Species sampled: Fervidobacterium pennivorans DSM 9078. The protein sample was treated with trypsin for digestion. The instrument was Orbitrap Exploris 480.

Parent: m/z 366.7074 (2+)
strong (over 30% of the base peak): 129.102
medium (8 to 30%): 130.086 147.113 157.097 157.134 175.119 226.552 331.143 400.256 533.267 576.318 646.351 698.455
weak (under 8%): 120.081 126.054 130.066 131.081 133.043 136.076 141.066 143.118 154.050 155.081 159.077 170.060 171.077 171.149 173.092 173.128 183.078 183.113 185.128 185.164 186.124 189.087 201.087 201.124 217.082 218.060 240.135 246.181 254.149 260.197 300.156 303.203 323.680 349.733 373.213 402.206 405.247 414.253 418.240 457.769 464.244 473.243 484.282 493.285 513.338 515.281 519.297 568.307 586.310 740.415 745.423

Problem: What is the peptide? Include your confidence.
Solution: GVGC[Carbamidomethyl]LVK (90%)

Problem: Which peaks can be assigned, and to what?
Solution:
129.102 → a(2)
130.086 → y(1)-NH3
133.043 → immonium C(cam)
147.113 → y(1)
157.097 → b(2)
186.124 → a(3)
246.181 → y(2)
331.143 → int(GC[Carbamidomethyl]L)
519.297 → y(4)
576.318 → y(5)
Probable second peptide in the scan: LASEGKLPGVK, charge 3, m/z 366.89; its peaks: b(2) 185.128, y(3) 303.203, y(4) 400.256, y(5) 513.338, y(7) 698.455